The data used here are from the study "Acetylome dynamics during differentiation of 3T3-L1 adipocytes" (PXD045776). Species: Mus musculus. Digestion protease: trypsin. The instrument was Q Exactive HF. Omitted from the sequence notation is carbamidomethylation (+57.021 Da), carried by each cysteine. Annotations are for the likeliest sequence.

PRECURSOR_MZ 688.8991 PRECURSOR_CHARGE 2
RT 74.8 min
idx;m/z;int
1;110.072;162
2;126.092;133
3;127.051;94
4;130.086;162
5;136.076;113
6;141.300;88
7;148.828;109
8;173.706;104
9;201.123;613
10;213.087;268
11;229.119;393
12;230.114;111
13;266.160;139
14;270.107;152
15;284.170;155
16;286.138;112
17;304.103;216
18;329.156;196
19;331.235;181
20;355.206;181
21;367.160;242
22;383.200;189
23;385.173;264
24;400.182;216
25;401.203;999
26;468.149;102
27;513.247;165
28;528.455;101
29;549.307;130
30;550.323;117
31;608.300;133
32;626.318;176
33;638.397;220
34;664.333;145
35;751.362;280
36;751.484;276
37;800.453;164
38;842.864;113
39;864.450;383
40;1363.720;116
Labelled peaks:
| m/z | ion |
|---|---|
| 284.170 | y_2+ |
| 355.206 | y_3+ |
| 638.397 | y_5+ |
| 751.484 | y_6+ |
| 213.087 | b_2+ |
| 385.173 | b_4+ |
| 626.318 | b_6+ |
| 130.086 | y_1-NH3+ |
| 266.160 | y_2-H2O+ |
| 367.160 | b_4-H2O+ |
| 608.300 | b_6-H2O+ |
| 110.072 | immonium H |
| 126.092 | immonium K(ac)-NH3 |
Proposed peptide: [Gln->pyro-Glu]-QTATQLLK[Acetyl]LAHK
Confidence in the match: 99%
Next best: none
PTMs: cyclisation to pyroglutamate on the N-terminus and acetylation on K8 | Molecular formula: C62H105N17O18 | Calculated monoisotopic mass: 1375.7824 Da | Share of listed intensity explained: 31% | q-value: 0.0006 | Species: Mus musculus | Order not shown by the fragments: Q1-T2, A3-T4, Q5-L6, K8-L9, H11-K12